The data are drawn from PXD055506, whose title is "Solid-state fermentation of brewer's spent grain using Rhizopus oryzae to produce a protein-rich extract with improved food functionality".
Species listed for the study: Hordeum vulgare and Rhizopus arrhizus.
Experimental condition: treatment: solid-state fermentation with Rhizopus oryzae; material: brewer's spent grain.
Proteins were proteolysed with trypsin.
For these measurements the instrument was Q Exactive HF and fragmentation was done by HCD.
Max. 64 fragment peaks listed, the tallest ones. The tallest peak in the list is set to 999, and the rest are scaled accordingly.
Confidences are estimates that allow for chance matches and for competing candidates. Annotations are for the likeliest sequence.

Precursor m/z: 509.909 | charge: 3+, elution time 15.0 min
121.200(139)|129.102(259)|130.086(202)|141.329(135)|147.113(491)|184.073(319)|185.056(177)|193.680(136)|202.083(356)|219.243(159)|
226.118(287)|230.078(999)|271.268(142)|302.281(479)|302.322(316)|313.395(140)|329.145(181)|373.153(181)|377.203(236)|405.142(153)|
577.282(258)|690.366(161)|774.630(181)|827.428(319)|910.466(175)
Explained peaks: 147.11 is y1, 377.20 is y3, 577.28 is y5, 690.37 is y6, 827.43 is y7, 230.08 is b2, 329.15 is b3, 129.10 is y1-H2O, 130.09 is y1-NH3, 910.47 is y8-CH4SO, 202.08 is a2, 226.12 is internal PQ, 373.15 is internal PQM(+15.99)
Sequence: NDVPQM(+15.99)HIAETEK [0.99]
PTMs: oxidation on M6
Bonds covered: 7 of 12
Measured neutral mass: 1526.705 Da
Order not shown by the fragments: N1-D2, P4-M6, A9-E10, T11-E12